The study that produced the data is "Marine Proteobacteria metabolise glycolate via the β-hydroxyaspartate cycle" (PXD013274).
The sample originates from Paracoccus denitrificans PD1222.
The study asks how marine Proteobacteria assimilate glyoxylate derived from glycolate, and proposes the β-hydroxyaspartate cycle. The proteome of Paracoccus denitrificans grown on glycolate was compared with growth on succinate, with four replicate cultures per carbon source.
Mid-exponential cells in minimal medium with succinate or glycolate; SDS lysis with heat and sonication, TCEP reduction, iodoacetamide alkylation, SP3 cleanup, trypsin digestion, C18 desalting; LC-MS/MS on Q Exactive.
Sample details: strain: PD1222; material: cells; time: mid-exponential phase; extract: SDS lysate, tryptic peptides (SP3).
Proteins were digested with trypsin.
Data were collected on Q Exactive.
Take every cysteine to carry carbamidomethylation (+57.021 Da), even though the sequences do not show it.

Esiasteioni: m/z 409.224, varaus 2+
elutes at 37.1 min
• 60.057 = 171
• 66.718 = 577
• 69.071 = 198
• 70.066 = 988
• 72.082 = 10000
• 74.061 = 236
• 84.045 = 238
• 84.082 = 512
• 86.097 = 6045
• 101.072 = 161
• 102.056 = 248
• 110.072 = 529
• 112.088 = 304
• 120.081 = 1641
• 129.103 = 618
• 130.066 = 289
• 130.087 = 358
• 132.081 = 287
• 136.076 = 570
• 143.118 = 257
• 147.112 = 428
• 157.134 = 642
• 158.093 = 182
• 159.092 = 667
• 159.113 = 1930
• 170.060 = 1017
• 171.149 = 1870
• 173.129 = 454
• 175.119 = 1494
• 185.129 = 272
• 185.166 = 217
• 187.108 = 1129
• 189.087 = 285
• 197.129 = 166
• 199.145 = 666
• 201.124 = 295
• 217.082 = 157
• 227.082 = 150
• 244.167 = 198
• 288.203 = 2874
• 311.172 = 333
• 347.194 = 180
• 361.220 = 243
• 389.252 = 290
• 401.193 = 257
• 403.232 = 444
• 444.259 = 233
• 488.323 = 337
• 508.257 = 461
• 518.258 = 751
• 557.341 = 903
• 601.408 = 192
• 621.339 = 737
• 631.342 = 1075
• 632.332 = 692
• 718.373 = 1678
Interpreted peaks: immonium V at 72.08, immonium L/I at 86.10, immonium R-NH3 at 112.09, y1-NH3 at 158.09, a2 at 159.11, internal SI-CO at 173.13, y1 at 175.12, b2 at 187.11, internal SI at 201.12, y2 at 288.20, y3 at 403.23, y4 at 518.26, y5 at 631.34, y6 at 718.37
Putative IDs:
1. VSIDDIR, 0.90
2. VSIDDLR, 0.10
Mass alone cannot separate the I and L versions.
Elemental formula: C34H60N10O13; Cleavages seen: 6 of 6; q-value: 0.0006; Neutral mass: 816.433 Da